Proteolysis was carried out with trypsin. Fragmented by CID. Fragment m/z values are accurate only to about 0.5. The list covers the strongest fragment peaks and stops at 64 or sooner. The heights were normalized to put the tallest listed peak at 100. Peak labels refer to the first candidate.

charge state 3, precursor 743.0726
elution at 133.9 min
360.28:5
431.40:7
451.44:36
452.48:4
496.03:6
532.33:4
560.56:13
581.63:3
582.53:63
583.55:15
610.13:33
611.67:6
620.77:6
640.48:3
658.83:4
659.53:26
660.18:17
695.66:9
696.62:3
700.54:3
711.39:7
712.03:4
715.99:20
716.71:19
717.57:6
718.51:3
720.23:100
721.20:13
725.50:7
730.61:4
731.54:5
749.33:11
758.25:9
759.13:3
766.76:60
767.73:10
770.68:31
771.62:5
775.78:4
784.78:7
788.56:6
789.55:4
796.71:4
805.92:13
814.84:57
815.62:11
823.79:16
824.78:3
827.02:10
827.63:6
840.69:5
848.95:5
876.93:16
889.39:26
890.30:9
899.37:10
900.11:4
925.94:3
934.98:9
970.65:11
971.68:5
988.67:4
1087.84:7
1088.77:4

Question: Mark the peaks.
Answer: 451.44: y1+ +K(tmtpro), 582.53: y2+ +M, 695.66: y3+ +L, 796.71: y4+ +T, 720.23: y10++, 784.78: y12++ +GA, 899.37: y14++ +TQ, 934.98: y15++ +A, 360.28: b3+ +(ac)-AFV, 431.40: b4+ +A, 532.33: b5+ +T, 788.56: b8+ +QGA, 988.67: b10+ +TV, 1087.84: b11+ +V, 716.71: b14++ +DQT, 766.76: b15++ +T, 823.79: b16++ +L, 970.65: b10-H2O+, 758.25: b15-H2O++, 814.84: b16-H2O++, 889.39: b9+ or b17++, 452.48: y1+ isotope, 583.55: y2+ isotope, 696.62: y3+ isotope, 971.68: b10-H2O+ isotope, 1088.77: b11+ isotope

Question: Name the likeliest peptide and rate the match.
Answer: (ac)-AFVATQGATVVDQTTLMK(tmtpro) (confidence 0.99)